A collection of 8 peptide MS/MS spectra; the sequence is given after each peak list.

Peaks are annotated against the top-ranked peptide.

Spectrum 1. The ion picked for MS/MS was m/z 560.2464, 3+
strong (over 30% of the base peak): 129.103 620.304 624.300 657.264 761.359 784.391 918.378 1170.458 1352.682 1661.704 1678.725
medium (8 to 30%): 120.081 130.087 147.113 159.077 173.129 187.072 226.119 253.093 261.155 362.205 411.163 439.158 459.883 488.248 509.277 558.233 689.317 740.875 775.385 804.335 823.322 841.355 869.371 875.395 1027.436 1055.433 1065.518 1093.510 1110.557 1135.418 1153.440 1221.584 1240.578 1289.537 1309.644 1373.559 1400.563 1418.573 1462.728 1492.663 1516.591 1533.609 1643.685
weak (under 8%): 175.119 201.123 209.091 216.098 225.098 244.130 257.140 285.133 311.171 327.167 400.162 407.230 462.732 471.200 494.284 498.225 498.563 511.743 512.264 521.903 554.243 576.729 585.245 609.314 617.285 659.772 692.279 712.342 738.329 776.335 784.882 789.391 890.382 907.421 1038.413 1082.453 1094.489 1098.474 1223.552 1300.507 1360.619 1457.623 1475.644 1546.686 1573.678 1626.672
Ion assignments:
  147.11 y1 +K
  261.16 y2 +N
  362.21 y3 +T
  509.28 y4 +F
  624.30 y5 +D
  761.36 y6 +H
  875.40 y7 +N
  511.74 y8++ +F
  1093.51 y9 +A
  1240.58 y10 +F
  689.32 y11++ +H
  459.88 y11+++
  1492.66 y12 +D
  498.23 y12+++
  521.90 y13+++ +A
  187.07 b2 +DA
  439.16 b4 +DH
  657.26 b6 +FA
  804.34 b7 +F
  918.38 b8 +N
  1055.43 b9 +H
  1170.46 b10 +D
  1418.57 b12 +FT
  129.10 y1-H2O
  130.09 y1-NH3
  244.13 y2-NH3
  1223.55 y10-NH3
  1360.62 y11-NH3
  1475.64 y12-NH3
  738.33 y12-NH3++
  1546.69 y13-NH3
  1038.41 b9-NH3
  1153.44 b10-NH3
  576.73 b10-H2O++
  1300.51 b11-NH3
  1400.56 b12-H2O
  159.08 a2
  411.16 a4
  776.34 a7
  890.38 a8
  1027.44 a9
  554.24 precursor-H2O+++
  1678.73 precursor
  216.10 internal-TN
  225.10 internal-DH-CO
  253.09 internal-DH
  257.14 internal-HF-CO
  285.13 internal-HF
  400.16 internal-DHF
  471.20 internal-ADHF
  120.08 Imm-F
  498.56 y12+++ iso1
Best hit: DADHFAFNHDFTNK
ID confidence: 99%
Elemental formula: C75H99N21O24 | Share of listed intensity explained: 58% | Measured neutral mass: 1677.717 Da | Residues whose order the peaks leave open: none

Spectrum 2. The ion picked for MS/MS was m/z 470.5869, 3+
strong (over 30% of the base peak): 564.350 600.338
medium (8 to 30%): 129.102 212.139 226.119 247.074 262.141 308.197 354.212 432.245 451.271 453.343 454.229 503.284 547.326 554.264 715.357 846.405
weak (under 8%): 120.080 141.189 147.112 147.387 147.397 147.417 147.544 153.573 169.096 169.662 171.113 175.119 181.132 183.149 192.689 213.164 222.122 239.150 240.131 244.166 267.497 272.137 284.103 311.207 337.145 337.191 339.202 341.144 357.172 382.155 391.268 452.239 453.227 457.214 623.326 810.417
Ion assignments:
  147.11 y1 +K
  262.14 y2 +D
  432.25 y4 +GL
  503.28 y5 +A
  600.34 y6 +P
  715.36 y7 +D
  846.41 y8 +M
  354.21 b3 +KQP
  451.27 b4 +P
  564.35 b5 +I
  810.42 b7 +MD
  129.10 y1-H2O
  239.15 b2-H2O
  240.13 b2-NH3
  120.08 b2-H2O++
  337.19 b3-NH3
  169.10 b3-NH3++
  547.33 b5-NH3
  623.33 b12-H2O++
  171.11 internal-GL
  226.12 internal-QP
  247.07 internal-MD
  308.20 internal-PPI
  339.20 internal-PAGL
  341.14 internal-DPAG
  454.23 internal-PAGLD
  457.21 internal-PIMD
  554.26 internal-PPIMD
Best hit: KQPPIMDPAGLDK
ID confidence: 99%
Elemental formula: C62H104N16O19S | Share of listed intensity explained: 81% | Measured neutral mass: 1408.739 Da | Residues whose order the peaks leave open: K1-P3, G10-L11

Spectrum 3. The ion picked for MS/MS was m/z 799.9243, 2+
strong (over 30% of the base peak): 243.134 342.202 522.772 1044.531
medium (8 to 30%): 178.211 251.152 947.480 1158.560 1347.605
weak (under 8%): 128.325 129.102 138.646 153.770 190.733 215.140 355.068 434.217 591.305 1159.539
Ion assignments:
  591.31 y6
  947.48 y10
  1044.53 y11 +P
  522.77 y11++
  243.13 b2 +IE
  342.20 b3 +V
  129.10 y1-H2O
  215.14 a2
Best hit: IEVVNPPTSASASQAK
ID confidence: 90%
Elemental formula: C68H115N19O25 | Share of listed intensity explained: 66% | Measured neutral mass: 1597.834 Da | Residues whose order the peaks leave open: I1-E2, V4-N5, P7-A10, S11-K16

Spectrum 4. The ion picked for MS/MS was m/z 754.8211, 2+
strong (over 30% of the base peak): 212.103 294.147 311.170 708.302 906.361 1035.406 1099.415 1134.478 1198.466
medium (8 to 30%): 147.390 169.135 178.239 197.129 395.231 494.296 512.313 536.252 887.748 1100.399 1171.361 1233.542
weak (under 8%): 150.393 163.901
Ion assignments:
  536.25 y4
  708.30 y6 +GD
  1099.42 y9 +EM(+15.99)D
  1198.47 y10 +V
  212.10 b2 +NP
  311.17 b3 +V
  906.36 y8-CH4SO
  1035.41 y9-CH4SO
  1134.48 y10-CH4SO
  1233.54 y11-CH4SO
  294.15 b3-NH3
  169.14 internal-PV-CO
  197.13 internal-PV
Best hit: NPVVEM(+15.99)DGDEMTR
ID confidence: 90%
Elemental formula: C59H97N17O25S2 | Share of listed intensity explained: 84% | Measured neutral mass: 1507.628 Da | Residues whose order the peaks leave open: N1-P2, E5-D7, G8-D9, E10-R13

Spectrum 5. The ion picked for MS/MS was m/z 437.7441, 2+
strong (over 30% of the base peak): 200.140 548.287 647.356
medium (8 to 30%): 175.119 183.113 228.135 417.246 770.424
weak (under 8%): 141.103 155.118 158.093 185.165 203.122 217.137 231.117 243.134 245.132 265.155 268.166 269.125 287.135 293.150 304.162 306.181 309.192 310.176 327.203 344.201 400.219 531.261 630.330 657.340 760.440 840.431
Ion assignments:
  175.12 y1 +R
  304.16 y2 +E
  417.25 y3 +L
  548.29 y4 +M
  647.36 y5 +V
  760.44 y6 +L
  228.14 b2 +NL
  327.20 b3 +V
  158.09 y1-NH3
  287.14 y2-NH3
  400.22 y3-NH3
  531.26 y4-NH3
  630.33 y5-NH3
  309.19 b3-H2O
  310.18 b3-NH3
  200.14 a2
  203.12 internal-VM-CO
  217.14 internal-ML-CO
  231.12 internal-VM
  243.13 internal-LE
  245.13 internal-ML
  344.20 internal-LVM
Best hit: NLVMLER
ID confidence: 99%
Elemental formula: C37H67N11O11S | Share of listed intensity explained: 83% | Measured neutral mass: 873.474 Da | Residues whose order the peaks leave open: none

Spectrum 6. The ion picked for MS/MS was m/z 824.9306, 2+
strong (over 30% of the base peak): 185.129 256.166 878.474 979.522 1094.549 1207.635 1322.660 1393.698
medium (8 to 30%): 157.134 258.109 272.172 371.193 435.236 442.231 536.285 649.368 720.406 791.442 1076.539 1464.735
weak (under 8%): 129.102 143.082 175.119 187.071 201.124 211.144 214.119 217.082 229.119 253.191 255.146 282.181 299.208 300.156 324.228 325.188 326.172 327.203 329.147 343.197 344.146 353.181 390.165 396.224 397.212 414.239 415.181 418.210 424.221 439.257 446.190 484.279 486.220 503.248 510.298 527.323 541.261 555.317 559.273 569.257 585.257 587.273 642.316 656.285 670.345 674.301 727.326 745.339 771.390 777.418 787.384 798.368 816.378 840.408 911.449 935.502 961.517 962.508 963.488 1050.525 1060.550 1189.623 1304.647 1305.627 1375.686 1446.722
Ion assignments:
  175.12 y1 +R
  272.17 y2 +P
  435.24 y3 +Y
  536.29 y4 +T
  649.37 y5 +L
  720.41 y6 +A
  791.44 y7 +A
  878.47 y8 +S
  979.52 y9 +T
  1094.55 y10 +D
  1207.64 y11 +L
  1322.66 y12 +D
  1393.70 y13 +A
  1464.74 y14 +A
  185.13 b2 +AL
  256.17 b3 +A
  327.20 b4 +A
  442.23 b5 +D
  555.32 b6 +L
  670.35 b7 +D
  771.39 b8 +T
  255.15 y2-NH3
  418.21 y3-NH3
  961.52 y9-H2O
  1076.54 y10-H2O
  1189.62 y11-H2O
  1304.65 y12-H2O
  1305.63 y12-NH3
  1375.69 y13-H2O
  1446.72 y14-H2O
  424.22 b5-H2O
  840.41 b9-H2O
  911.45 b10-H2O
  157.13 a2
  299.21 a4
  527.32 a6
  143.08 internal-AA
  187.07 internal-AD
  201.12 internal-DL-CO
  217.08 internal-DT
  229.12 internal-DL
  258.11 internal-AAD
  300.16 internal-ADL
  343.20 internal-SAAL
  344.15 internal-DLD
  371.19 internal-LAAD
  415.18 internal-ADLD
Best hit: ALAADLDTSAALTYPR
ID confidence: 99%
Elemental formula: C72H117N19O25 | Share of listed intensity explained: 91% | Measured neutral mass: 1647.847 Da | Residues whose order the peaks leave open: A1-L2

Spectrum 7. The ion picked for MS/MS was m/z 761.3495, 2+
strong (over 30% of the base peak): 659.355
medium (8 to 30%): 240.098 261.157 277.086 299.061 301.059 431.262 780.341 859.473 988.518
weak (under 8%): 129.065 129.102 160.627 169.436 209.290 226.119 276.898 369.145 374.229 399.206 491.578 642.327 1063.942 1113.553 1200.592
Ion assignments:
  261.16 y2 +NK
  431.26 y4 +GL
  659.36 y6 +PM
  859.47 y8 +SL
  988.52 y9 +E
  129.10 y1-H2O
  642.33 y6-NH3
  1200.59 y11-CH4SO
  240.10 b2-H2O
  369.15 b3-H2O
  277.09 internal-EM(+15.99)
  399.21 internal-LPMG
Best hit: EQEM(+15.99)ESLPMGLNK
ID confidence: 90%
Elemental formula: C62H104N16O24S2 | Share of listed intensity explained: 73% | Measured neutral mass: 1520.684 Da | Residues whose order the peaks leave open: E1-M4, S6-L7, P8-M9, G10-L11, N12-K13

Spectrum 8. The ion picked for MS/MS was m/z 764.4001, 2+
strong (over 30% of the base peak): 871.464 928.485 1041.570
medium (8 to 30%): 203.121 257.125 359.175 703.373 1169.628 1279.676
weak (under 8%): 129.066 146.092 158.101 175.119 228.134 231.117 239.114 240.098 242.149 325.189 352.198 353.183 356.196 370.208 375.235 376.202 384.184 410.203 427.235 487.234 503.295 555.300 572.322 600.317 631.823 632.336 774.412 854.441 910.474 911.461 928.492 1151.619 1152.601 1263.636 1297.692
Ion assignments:
  175.12 y1 +R
  375.24 y3 +SL
  503.30 y4 +Q
  632.34 y5 +E
  703.37 y6 +A
  774.41 y7 +A
  871.46 y8 +P
  928.49 y9 +G
  1041.57 y10 +L
  1169.63 y11 +Q
  1297.69 y12 +Q
  231.12 b2 +MV
  359.18 b3 +Q
  487.23 b4 +Q
  600.32 b5 +L
  854.44 y8-NH3
  910.47 y9-H2O
  911.46 y9-NH3
  1151.62 y11-H2O
  1152.60 y11-NH3
  1279.68 y12-H2O
  203.12 a2
  572.32 a5
  228.13 internal-VQ
  242.15 internal-QL
  257.13 internal-QQ
  356.20 internal-VQQ
  370.21 internal-QQL
Best hit: MVQQLGPAAEQSLR
ID confidence: 99%
Elemental formula: C64H110N20O21S | Share of listed intensity explained: 90% | Measured neutral mass: 1526.786 Da | Residues whose order the peaks leave open: M1-V2, S12-L13

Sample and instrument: Species in the dataset: Spodoptera frugiperda and Trichoplusia ni. Digestion protease: trypsin. Processing: isotope clusters collapsed and converted to charge 1; other peaks left as measured.